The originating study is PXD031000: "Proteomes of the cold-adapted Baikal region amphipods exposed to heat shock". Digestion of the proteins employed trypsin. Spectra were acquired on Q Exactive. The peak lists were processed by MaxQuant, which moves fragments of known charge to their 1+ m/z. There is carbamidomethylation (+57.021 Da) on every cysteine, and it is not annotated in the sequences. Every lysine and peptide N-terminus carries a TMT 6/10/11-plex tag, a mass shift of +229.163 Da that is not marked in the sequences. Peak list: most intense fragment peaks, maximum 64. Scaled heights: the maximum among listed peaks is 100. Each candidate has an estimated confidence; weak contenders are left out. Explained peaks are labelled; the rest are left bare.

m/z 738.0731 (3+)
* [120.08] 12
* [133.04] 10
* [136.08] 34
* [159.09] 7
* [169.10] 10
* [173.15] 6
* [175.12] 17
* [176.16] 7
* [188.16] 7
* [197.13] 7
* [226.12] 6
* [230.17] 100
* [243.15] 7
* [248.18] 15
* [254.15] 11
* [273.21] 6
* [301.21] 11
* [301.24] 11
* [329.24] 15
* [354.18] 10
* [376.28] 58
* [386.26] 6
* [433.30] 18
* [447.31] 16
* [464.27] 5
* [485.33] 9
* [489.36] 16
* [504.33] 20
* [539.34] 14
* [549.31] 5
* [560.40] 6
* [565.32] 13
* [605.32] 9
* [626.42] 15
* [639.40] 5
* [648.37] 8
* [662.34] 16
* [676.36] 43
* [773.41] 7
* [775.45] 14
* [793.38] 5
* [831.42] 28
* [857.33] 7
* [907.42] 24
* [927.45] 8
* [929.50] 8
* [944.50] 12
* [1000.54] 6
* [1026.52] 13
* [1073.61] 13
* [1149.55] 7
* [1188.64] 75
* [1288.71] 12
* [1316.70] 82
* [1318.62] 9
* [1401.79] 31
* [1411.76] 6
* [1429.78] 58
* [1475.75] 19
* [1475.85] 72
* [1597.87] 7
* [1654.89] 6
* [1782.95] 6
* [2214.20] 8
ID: no reliable match